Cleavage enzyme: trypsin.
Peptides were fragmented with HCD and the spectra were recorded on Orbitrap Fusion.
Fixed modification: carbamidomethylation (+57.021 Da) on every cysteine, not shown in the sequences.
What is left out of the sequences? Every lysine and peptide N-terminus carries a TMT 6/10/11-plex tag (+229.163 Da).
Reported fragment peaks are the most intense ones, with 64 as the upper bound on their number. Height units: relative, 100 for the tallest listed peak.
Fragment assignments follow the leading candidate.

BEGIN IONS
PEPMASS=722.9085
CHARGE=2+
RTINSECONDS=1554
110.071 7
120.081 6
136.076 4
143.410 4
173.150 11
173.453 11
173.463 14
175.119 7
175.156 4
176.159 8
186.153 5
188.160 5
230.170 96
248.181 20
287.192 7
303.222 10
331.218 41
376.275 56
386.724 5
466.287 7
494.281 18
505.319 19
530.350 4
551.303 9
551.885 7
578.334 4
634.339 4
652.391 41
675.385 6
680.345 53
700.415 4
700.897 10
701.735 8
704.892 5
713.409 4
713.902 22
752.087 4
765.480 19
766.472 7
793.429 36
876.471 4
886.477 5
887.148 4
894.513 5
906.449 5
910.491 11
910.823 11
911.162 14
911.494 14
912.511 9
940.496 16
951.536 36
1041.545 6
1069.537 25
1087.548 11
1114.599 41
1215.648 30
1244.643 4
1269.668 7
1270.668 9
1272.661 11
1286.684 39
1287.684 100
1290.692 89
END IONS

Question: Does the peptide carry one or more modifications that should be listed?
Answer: None to report.

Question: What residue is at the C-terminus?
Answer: K (lysine).

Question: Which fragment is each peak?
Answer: 376.275 is y1 +K; 505.319 is y2 +E; 652.391 is y3 +F; 894.513 is y5 +EI; 951.536 is y6 +G; 1114.599 is y7 +Y; 331.218 is b1 +T; 494.281 is b2 +Y; 551.303 is b3 +G; 680.345 is b4 +E; 793.429 is b5 +I; 940.496 is b6 +F; 1069.537 is b7 +E; 303.222 is a1; 466.287 is a2; 1041.545 is a7; 713.902 is prec-H2O(2+); 120.081 is immonium F; 136.076 is immonium Y; 230.170 is whole tag

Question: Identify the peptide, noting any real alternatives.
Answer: TYGEIFEK
Reliability: 99%
Alternatives: none found

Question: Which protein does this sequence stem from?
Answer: NADH dehydrogenase [ubiquinone] 1 subunit C2 (NDUFC2, O95298), residues 107 to 114.